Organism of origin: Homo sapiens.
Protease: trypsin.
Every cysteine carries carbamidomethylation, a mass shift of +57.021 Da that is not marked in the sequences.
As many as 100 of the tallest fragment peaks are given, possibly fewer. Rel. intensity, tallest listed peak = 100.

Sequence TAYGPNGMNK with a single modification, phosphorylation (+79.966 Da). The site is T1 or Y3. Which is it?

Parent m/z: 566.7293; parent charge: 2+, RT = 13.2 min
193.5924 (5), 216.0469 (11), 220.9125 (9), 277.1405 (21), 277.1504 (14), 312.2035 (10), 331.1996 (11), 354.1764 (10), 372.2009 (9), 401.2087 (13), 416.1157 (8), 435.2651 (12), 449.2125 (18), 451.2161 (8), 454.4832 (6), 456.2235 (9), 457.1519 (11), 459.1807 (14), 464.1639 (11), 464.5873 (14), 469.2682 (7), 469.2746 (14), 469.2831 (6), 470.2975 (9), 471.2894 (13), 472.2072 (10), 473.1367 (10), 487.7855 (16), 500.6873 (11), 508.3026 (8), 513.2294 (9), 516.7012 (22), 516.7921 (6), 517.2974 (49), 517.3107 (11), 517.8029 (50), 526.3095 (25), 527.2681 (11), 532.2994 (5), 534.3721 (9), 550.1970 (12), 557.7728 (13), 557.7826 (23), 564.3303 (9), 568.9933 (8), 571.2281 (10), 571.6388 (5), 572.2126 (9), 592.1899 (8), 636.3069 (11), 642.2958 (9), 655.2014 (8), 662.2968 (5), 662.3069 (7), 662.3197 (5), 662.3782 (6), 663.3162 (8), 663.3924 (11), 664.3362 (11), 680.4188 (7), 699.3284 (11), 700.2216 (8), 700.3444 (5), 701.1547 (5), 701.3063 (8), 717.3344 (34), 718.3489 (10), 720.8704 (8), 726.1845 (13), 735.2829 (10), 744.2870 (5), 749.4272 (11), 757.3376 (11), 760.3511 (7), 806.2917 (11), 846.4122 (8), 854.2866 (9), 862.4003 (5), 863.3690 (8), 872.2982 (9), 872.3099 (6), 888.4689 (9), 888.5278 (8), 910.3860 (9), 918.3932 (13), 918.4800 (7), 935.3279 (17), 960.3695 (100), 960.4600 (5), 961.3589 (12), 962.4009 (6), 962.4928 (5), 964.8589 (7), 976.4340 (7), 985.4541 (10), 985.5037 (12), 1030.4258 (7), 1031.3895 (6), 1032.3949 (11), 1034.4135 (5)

The site that agrees with y8 at 960.3695 and y9 at 1031.3895 is Y3 and not T1. Result: site Y3, TAY(ph)GPNGMNK.

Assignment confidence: 0.99
Fragment ions:
- 449.21: y4
- 717.33: y7
- 960.37: y8
- 1031.39: y9
- 416.12: b3
- 473.14: b4
- 872.30: b8
- 854.29: b8-H2O